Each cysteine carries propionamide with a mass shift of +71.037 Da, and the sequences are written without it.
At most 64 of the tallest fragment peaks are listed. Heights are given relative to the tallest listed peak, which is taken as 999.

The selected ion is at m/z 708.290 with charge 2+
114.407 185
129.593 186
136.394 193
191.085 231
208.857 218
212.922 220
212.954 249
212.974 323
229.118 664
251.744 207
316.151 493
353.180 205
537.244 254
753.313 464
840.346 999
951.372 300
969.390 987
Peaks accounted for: 537.244 -> y4 | 753.313 -> y6 | 840.346 -> y7 | 969.390 -> y8 | 229.118 -> b2 | 316.151 -> b3 | 951.372 -> y8-H2O
Candidate: LDSMESSETSCR [very high, 99%]
PTMs: only the fixed ones
Calculated mass: 1414.5704 Da
Bonds covered: 6 of 11
Protein: Protein kinase AMP-activated non-catalytic subunit beta 2 (PRKAB2, A0ABI0NYW4)
Protein positions: 168-179
Organism: Bos taurus
Precursor neutral mass: 1414.565 Da
Order not shown by the fragments: L1-D2, S7-E8, T9-R12

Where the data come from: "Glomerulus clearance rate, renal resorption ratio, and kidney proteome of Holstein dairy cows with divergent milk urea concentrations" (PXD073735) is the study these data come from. Organism(s): Bos taurus. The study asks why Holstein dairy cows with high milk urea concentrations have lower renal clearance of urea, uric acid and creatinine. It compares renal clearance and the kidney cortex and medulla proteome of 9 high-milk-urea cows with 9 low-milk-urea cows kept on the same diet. Sample details: strain: German Holstein; material: kidney cortex and medulla; medium: total mixed ration, 15% crude protein. The protease here was trypsin. Spectra from Q Exactive HF.